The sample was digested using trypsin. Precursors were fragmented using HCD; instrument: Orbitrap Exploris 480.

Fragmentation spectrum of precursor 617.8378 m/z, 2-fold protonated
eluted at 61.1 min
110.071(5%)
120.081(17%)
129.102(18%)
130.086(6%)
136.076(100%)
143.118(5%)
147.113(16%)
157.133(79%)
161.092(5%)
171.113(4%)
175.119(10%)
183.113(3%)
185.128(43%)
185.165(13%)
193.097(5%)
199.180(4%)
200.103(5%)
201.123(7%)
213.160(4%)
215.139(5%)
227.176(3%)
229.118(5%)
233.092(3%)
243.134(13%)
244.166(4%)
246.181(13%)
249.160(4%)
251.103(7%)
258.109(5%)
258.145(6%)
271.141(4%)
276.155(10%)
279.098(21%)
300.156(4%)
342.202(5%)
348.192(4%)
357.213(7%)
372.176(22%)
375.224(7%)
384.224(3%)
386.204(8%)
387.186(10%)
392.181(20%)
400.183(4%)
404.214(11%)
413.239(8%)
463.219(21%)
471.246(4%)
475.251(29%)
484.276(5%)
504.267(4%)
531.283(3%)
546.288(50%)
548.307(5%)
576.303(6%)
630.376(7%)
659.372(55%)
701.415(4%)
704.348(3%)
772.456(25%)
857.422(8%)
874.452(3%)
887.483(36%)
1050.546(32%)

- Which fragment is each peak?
  147.11 y1+
276.16 y2+
404.21 y3+
475.25 y4+
546.29 y5+
659.37 y6+
772.46 y7+
887.48 y8+
1050.55 y9+
185.13 b2+
348.19 b3+
463.22 b4+
576.30 b5+
129.10 y1-H2O+
130.09 y1-NH3+
258.15 y2-H2O+
386.20 y3-H2O+
387.19 y3-NH3+
157.13 a2+
548.31 a5+
199.18 internal II-CO
200.10 internal AQ
201.12 internal DI-CO
227.18 internal II
229.12 internal DI
251.10 internal YD-CO
258.11 internal QE
271.14 internal AAQ
279.10 internal YD
342.20 internal DII
384.22 internal IAAQ
392.18 internal LYD
400.18 internal AAQE
413.24 internal DIIA
136.08 imm(Y)

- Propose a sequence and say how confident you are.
  ALYDIIAAQEK
Assignment confidence: 99%

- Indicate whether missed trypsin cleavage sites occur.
  No.

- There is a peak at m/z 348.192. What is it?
  The identity of the m/z 348.192 peak is b3+: the first 3 residues (ALY), charge 1+.